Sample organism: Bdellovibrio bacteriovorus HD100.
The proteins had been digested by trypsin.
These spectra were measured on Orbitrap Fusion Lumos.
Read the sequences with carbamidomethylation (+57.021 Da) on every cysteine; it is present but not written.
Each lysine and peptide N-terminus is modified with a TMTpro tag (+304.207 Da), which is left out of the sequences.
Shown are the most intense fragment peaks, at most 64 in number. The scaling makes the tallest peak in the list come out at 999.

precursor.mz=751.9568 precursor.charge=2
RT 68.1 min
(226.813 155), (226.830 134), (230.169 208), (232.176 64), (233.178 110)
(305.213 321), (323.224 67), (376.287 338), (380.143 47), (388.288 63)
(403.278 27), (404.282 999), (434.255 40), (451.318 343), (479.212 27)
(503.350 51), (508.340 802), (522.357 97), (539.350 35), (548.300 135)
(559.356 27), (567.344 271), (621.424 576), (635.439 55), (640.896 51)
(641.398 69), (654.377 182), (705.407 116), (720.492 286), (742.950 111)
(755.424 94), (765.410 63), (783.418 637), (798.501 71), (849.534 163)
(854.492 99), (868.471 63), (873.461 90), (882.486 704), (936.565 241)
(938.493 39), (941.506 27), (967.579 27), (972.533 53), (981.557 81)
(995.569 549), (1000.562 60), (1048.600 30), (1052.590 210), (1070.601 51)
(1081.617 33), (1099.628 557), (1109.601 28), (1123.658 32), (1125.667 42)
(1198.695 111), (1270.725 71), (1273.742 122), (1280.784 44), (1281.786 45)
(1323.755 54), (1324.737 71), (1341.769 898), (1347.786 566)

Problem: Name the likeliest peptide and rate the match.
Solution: VYSEVLGK
Confidence: 0.99
Close rivals: none in contention

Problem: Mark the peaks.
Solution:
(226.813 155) [n/a], (226.830 134) [n/a], (230.169 208) [n/a], (232.176 64) [n/a], (233.178 110) [n/a]
(305.213 321) [intact tag], (323.224 67) [n/a], (376.287 338) [a1], (380.143 47) [int YSE], (388.288 63) [n/a]
(403.278 27) [n/a], (404.282 999) [b1], (434.255 40) [n/a], (451.318 343) [y1], (479.212 27) [int YSEV]
(503.350 51) [n/a], (508.340 802) [y2], (522.357 97) [n/a], (539.350 35) [a2], (548.300 135) [n/a]
(559.356 27) [n/a], (567.344 271) [b2], (621.424 576) [y3], (635.439 55) [n/a], (640.896 51) [n/a]
(641.398 69) [n/a], (654.377 182) [b3], (705.407 116) [n/a], (720.492 286) [y4], (742.950 111) [parent-H2O^2]
(755.424 94) [a4], (765.410 63) [b4-H2O], (783.418 637) [b4], (798.501 71) [n/a], (849.534 163) [y5]
(854.492 99) [a5], (868.471 63) [n/a], (873.461 90) [n/a], (882.486 704) [b5], (936.565 241) [y6]
(938.493 39) [n/a], (941.506 27) [n/a], (967.579 27) [a6], (972.533 53) [n/a], (981.557 81) [n/a]
(995.569 549) [b6], (1000.562 60) [n/a], (1048.600 30) [n/a], (1052.590 210) [b7], (1070.601 51) [n/a]
(1081.617 33) [y7-H2O], (1099.628 557) [y7], (1109.601 28) [n/a], (1123.658 32) [n/a], (1125.667 42) [n/a]
(1198.695 111) [n/a], (1270.725 71) [n/a], (1273.742 122) [n/a], (1280.784 44) [n/a], (1281.786 45) [n/a]
(1323.755 54) [n/a], (1324.737 71) [n/a], (1341.769 898) [n/a], (1347.786 566) [n/a]
Looks chimeric with: VVSDYLAK/2 at m/z 751.96, with 503.350 = b2; 522.357 = y2; 635.439 = y3; 705.407 = b4; 798.501 = y4; 868.471 = b5; 981.557 = b6; 1000.562 = y6